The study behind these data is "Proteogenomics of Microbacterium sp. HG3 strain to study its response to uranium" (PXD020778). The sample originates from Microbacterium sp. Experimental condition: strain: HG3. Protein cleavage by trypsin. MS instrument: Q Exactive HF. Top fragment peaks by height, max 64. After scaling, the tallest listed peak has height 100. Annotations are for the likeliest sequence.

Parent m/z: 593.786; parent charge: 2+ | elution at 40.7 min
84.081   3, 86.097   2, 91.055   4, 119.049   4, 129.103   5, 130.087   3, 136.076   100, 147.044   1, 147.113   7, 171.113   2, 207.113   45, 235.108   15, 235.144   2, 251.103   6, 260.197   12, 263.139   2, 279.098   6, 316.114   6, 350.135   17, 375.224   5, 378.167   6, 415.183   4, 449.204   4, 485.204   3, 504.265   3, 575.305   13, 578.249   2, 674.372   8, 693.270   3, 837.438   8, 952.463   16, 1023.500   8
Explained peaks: 84.08 [immonium K-NH3], 86.10 [immonium L/I], 129.10 [y1-H2O], 130.09 [y1-NH3], 136.08 [immonium Y], 147.11 [y1], 171.11 [VA internal], 207.11 [a2], 235.11 [b2], 235.14 [YV-CO internal], 251.10 [DY-CO internal], 260.20 [y2], 263.14 [YV internal], 279.10 [DY internal], 316.11 [AED internal], 350.14 [b3], 375.22 [y3], 378.17 [DYV internal], 415.18 [VAED internal], 449.20 [ADYV internal], 504.27 [y4], 575.31 [y5], 674.37 [y6], 837.44 [y7], 952.46 [y8], 1023.50 [y9]
Potential peptides:
#1 YADYVAEDIK (99%)
Modified residues: none
Molecular formula: C54H79N11O19
Monoisotopic mass: 1185.5554 Da
Matched intensity: 95%
Measured neutral mass: 1185.557 Da